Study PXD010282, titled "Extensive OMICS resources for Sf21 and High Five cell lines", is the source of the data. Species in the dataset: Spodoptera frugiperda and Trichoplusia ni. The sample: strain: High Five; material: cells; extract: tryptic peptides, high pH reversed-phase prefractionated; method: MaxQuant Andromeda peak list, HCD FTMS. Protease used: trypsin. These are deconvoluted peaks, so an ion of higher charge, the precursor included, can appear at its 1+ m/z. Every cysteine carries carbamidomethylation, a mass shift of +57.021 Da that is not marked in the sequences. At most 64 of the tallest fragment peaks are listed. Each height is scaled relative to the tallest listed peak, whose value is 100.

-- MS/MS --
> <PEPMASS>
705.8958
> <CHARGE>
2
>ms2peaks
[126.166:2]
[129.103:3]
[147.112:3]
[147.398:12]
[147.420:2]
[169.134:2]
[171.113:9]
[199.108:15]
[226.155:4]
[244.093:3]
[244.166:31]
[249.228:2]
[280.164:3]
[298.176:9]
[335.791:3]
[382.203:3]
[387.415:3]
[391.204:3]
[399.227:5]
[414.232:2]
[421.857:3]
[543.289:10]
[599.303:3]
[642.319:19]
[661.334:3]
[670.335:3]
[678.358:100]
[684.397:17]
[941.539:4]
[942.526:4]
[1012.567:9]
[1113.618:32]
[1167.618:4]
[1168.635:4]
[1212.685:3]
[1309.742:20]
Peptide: TPVTAEKPEITPK
Assignment confidence: 99%
PTMs: none
Elemental formula: C63H107N15O21
Theoretical neutral mass: 1409.7766 Da
Error: +0.3 ppm
Matched intensity: 49%
Bonds covered: 9 of 12
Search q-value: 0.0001
Protein: Uncharacterized protein LOC113498792 (LOC113498792, A0A7E5W275)
Interpreted peaks: 1113.62 y10; 244.17 y2; 1309.74 y12; 684.40 y6; 199.11 b2; 171.11 a2; 1012.57 y9; 298.18 b3; 399.23 b4; 1167.62 b11; 941.54 y8; 226.16 y2-H2O; 1212.69 y11; 599.30 b6; 147.11 y1; 129.10 y1-H2O; 280.16 b3-H2O